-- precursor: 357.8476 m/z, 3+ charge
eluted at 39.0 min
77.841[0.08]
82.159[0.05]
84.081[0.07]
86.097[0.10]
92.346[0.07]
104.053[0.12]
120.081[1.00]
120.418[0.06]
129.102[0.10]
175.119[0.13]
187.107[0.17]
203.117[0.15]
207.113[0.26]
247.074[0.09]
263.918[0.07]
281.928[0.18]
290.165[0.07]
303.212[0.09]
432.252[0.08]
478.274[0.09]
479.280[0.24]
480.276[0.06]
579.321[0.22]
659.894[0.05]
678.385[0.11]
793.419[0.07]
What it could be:
* FMDVFEKR (0.99)
Molecular formula: C49H74N12O13S
Precursor mass error: -0.9 ppm
Explained intensity: 54%
Bond coverage: 6 of 7
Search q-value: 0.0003
Source protein: Glutathione S-transferase (ASPBRDRAFT_126401, A0A1L9UJC9)
Measured neutral mass: 1070.521 Da
Order taken from the database: F1-M2
Ions assigned: imm F (120.081), y4 (579.321), y1 (175.119), imm M (104.053), y5 (678.385), internal MD (247.074), y2 (303.212), y3 (432.252), imm K-NH3 (84.081), y4++ (290.165), y6 (793.419)

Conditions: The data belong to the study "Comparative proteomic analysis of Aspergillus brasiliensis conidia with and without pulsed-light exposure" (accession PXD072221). Sample organism: Aspergillus brasiliensis CBS 101740. Sample conditions: strain: CBS 101740; material: conidia; treatment: pulsed light; dose: 1.24 J/cm2. Digested with trypsin. The peptides were measured on Q Exactive HF.